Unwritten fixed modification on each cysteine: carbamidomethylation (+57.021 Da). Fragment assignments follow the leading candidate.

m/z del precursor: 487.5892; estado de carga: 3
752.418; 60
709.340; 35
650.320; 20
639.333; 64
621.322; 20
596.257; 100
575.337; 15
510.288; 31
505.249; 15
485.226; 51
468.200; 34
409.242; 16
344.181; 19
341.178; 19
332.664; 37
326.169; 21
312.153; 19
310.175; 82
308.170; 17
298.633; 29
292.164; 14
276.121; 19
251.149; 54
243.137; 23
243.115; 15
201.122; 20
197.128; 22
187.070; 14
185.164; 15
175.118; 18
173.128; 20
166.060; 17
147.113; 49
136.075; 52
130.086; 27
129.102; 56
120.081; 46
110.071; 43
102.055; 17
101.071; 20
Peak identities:
- immonium Q, 101.071
- immonium E, 102.055
- immonium H, 110.071
- y1-H2O, 129.102
- y1-NH3, 130.086
- immonium Y, 136.075
- y1, 147.113
- int. TV-CO, 173.128
- int. TV, 201.122
- b2, 251.149
- y2-H2O, 292.164
- b5++, 298.633
- b3, 308.170
- y2, 310.175
- int. LET-H2O, 326.169
- int. LET, 344.181
- y3, 409.242
- b4, 468.200
- y4, 510.288
- b5, 596.257
- y5-H2O, 621.322
- y5, 639.333
- b6, 709.340
- y6, 752.418
Candidate peptides:
* IHGCQILETVYK	99%
Matched intensity: 71%
Bonds covered: 10 of 11
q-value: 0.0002
Protein: Gamma-tubulin complex component 4 (TUBGCP4, Q9UGJ1)
Precursor neutral mass: 1459.746 Da

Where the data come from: Species of origin: Homo sapiens. Experimental condition: strain: 293FT; material: cells; genotype: Flag-TMEM216 expression; treatment: Flag pull-down, bait TMEM216; extract: anti-Flag affinity eluate, SDS-PAGE gel band. Cleaved with trypsin. Setup: Q Exactive, HCD.